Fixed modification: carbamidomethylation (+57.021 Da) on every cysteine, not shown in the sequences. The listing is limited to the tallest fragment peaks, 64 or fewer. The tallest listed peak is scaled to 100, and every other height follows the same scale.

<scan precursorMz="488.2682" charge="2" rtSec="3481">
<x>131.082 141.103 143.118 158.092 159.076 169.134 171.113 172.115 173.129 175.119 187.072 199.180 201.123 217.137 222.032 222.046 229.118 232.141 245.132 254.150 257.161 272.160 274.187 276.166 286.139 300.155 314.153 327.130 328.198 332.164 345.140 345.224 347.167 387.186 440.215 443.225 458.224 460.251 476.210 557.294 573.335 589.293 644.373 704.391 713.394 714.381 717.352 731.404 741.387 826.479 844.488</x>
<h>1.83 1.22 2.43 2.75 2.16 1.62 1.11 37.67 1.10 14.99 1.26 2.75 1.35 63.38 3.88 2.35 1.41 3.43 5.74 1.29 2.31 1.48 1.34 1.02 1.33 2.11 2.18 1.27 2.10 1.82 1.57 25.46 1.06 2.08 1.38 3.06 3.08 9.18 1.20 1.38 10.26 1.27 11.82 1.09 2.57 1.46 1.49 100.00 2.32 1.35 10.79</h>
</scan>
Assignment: MISAIDAVR
Chance of being right: 0.99
Mods: none
Share of listed intensity explained: 81%
Bond coverage: 8 of 8
Taxon: Cajanus cajan
Order taken from the database: none
Peak labels: 131.082 -> int SA-CO; 143.118 -> int AV-CO; 158.092 -> y_1-NH3; 159.076 -> int SA; 171.113 -> int AV; 173.129 -> int IS-CO; 175.119 -> y_1; 187.072 -> int DA; 201.123 -> int IS; 217.137 -> a_2; 229.118 -> int ID; 245.132 -> b_2; 254.150 -> int ISA-H2O; 257.161 -> y_2-NH3; 272.160 -> int ISA; 274.187 -> y_2; 286.139 -> int DAV; 300.155 -> int AID; 314.153 -> b_3-H2O; 328.198 -> y_3-NH3; 332.164 -> b_3; 345.224 -> y_3; 387.186 -> int SAID; 443.225 -> y_4-NH3; 460.251 -> y_4; 573.335 -> y_5; 644.373 -> y_6; 713.394 -> y_7-H2O; 714.381 -> y_7-NH3; 731.404 -> y_7; 826.479 -> y_8-H2O; 844.488 -> y_8

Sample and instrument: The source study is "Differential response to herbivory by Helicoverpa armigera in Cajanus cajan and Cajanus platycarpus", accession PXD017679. The sample is from Cajanus cajan. Experimental condition: material: leaf. Protease used: trypsin. Tandem mass spectra were obtained on Q Exactive HF.